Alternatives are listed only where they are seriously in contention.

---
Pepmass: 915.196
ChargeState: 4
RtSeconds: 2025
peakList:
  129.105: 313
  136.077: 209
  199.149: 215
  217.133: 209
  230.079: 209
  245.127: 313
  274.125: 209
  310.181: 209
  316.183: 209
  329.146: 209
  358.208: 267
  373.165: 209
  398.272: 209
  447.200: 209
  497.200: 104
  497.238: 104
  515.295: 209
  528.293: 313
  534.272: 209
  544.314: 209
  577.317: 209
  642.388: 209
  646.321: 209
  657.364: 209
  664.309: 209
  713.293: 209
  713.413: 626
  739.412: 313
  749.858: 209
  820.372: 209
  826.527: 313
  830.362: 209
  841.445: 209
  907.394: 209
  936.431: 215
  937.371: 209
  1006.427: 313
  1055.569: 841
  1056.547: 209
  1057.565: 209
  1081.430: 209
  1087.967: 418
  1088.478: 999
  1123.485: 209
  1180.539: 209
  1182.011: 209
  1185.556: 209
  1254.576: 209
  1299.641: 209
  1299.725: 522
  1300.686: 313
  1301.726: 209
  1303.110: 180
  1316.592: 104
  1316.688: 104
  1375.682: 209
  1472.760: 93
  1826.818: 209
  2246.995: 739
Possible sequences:
1. SDIKVVAINDPFIAADYASYMFKYDSTHGQYK (prob. 0.60)
Observed mass: 3656.755 Da
Explained peaks:
* 136.077 = imm(Y)
* 245.127 = y6³⁺
* 310.181 = y2
* 528.293 = b10²⁺
* 642.388 = b6
* 713.413 = b7
* 1055.569 = b10
* 1087.967 = y18²⁺
* 1088.478 = y18²⁺ isotope
* 1123.485 = y19²⁺

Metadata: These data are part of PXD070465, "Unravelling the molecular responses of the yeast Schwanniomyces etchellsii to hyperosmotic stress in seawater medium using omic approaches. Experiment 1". The sample: organism: Schwanniomyces etchellsii; strain: CECT 11406; material: yeast cells. The peptides come from proteins digested with trypsin. Spectrometer: TripleTOF 6600+.